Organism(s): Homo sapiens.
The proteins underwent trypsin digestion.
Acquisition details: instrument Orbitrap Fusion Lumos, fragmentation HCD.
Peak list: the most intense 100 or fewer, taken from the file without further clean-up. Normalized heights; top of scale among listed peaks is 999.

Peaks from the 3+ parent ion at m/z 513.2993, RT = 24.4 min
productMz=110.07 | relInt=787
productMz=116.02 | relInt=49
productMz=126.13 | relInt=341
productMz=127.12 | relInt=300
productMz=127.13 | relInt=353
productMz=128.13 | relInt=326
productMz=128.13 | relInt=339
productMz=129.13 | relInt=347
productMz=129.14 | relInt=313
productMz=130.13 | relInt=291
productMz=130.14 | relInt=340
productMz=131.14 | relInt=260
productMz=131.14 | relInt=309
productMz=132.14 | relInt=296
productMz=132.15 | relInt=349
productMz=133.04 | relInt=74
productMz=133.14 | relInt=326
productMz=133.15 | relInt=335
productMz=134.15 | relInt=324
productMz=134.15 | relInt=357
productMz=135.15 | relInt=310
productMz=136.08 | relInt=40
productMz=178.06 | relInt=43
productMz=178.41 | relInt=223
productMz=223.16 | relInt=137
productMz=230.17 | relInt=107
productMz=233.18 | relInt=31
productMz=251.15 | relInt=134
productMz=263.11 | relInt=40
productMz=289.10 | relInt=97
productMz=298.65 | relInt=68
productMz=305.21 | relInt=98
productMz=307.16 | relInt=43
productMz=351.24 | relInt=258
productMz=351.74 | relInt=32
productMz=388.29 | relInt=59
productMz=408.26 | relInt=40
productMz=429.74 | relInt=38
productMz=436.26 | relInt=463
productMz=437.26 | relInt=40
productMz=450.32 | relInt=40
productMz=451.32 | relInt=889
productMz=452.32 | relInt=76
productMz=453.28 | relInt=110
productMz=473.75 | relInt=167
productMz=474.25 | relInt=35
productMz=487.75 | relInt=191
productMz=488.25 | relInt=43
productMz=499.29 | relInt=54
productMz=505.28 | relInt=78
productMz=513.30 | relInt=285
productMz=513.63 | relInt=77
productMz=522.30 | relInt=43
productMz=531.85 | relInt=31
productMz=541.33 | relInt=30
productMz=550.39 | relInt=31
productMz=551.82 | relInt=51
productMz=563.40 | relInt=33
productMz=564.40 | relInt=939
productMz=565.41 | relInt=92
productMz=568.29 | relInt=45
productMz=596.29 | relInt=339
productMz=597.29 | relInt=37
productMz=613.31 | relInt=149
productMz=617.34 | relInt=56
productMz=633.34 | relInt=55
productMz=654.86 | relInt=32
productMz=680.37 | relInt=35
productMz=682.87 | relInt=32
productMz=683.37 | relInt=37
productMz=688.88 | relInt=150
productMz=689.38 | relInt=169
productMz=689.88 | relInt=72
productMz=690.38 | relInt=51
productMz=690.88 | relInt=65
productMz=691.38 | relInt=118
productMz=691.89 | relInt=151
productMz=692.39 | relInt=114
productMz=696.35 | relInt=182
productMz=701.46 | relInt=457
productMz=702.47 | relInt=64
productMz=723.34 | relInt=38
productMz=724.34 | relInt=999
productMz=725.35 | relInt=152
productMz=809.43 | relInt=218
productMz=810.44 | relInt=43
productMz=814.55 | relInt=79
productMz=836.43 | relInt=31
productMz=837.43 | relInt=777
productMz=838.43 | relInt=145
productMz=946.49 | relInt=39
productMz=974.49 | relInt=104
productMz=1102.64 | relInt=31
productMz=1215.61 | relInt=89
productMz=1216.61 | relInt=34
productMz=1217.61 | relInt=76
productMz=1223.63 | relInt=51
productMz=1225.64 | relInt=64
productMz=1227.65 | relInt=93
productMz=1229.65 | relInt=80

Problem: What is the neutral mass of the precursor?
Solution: In daltons, 1536.876, from (m/z − 1.00728) × 3.

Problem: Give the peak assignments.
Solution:
- 724.34: b3
- 564.40: y2
- 451.32: y1
- 110.07: imm(H)
- 837.43: b4
- 436.26: b1
- 701.46: y3
- 134.15: tag reporter
- 127.13: tag reporter
- 132.15: tag reporter
- 129.13: tag reporter
- 126.13: tag reporter
- 130.14: tag reporter
- 596.29: b2
- 128.13: tag reporter
- 133.15: tag reporter
- 128.13: tag reporter
- 133.14: tag reporter
- 134.15: tag reporter
- 129.14: tag reporter
- 135.15: tag reporter
- 131.14: tag reporter
- 127.12: tag reporter
- 132.14: tag reporter
- 130.13: tag reporter
- 513.30: precursor(3+)
- 131.14: tag reporter
- 351.24: y3(2+)
- 809.43: a4
- 487.75: b5(2+)
- 696.35: a3
- 725.35: b3 M+1
- 838.43: b4 M+1
- 223.16: LH-CO internal
- 251.15: LH internal
- 974.49: b5
- 305.21: cleaved tag
- 289.10: C(cam)Q internal
- 565.41: y2 M+1
- 814.55: y4
- 513.63: precursor(3+) M+1
- 452.32: y1 M+1
- 133.04: imm(C(cam))
- 702.47: y3 M+1
- 551.82: y6(2+)
- 568.29: a2
- 810.44: a4 M+1
- 488.25: b5(2+) M+1
- 437.26: b1 M+1
- 408.26: a1
- 946.49: a5
- 597.29: b2 M+1
- 351.74: y3(2+) M+1
- 1102.64: y6

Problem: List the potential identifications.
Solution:
- (tmtpro)-MC(cam)QLHLK(tmtpro), 99%

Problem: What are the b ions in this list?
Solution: b1, b2, b3, b4 and b5.

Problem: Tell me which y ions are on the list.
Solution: y1, y2, y3, y4 and y6.

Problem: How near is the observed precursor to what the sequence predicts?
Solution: The computed m/z is 513.2995; the error is therefore -0.3 ppm.